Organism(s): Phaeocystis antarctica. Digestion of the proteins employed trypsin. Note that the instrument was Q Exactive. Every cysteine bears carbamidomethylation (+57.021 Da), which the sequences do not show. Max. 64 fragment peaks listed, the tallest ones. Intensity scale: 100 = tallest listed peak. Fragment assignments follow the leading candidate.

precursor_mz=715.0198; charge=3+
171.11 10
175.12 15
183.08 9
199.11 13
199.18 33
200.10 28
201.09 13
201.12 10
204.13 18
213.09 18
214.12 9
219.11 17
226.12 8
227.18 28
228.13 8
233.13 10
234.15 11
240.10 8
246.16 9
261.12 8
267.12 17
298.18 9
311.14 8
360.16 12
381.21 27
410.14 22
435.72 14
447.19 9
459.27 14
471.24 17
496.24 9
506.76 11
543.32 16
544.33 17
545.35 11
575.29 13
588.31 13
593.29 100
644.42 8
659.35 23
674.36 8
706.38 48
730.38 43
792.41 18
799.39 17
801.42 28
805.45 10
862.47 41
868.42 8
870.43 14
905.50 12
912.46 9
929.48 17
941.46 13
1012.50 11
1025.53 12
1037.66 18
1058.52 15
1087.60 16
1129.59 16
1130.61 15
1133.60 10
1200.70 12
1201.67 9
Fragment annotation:
  175.12 y1 +R
  246.16 y2 +A
  799.39 b7
  870.43 b8 +A
  435.72 b8(2+)
  941.46 b9 +A
  471.24 b9(2+)
  1012.50 b10 +A
  506.76 b10(2+)
Match: RAELEAQ[Deamidated]AAAAEERAAEEAR (confidence 0.75)